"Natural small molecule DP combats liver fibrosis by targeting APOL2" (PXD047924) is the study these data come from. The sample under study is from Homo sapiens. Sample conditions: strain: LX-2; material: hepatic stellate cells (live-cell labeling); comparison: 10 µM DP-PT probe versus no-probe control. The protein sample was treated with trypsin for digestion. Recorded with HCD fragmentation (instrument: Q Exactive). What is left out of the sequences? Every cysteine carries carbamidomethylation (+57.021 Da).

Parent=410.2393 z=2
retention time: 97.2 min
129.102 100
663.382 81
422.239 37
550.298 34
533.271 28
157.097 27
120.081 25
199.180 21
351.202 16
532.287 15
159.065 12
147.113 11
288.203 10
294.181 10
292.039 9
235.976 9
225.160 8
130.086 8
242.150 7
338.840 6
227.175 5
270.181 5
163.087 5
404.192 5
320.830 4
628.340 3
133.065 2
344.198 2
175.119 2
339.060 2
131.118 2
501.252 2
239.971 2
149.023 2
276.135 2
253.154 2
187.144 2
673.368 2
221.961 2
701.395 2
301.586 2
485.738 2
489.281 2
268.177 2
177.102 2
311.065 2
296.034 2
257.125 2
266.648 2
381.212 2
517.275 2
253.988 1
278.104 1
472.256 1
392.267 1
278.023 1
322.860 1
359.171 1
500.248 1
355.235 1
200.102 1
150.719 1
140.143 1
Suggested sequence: (carb)-ILQAGFK, more likely than not
Assigned peaks: 120.081 is immonium F; 129.102 is a1; 130.086 is y1-NH3; 147.113 is y1; 157.097 is b1; 200.102 is int. QA; 242.150 is int. LQ; 257.125 is int. QAG; 270.181 is b2; 276.135 is int. AGF; 294.181 is y2; 351.202 is y3; 381.212 is b3-NH3; 404.192 is int. QAGF; 422.239 is y4; 533.271 is y5-NH3; 550.298 is y5; 663.382 is y6; 673.368 is b6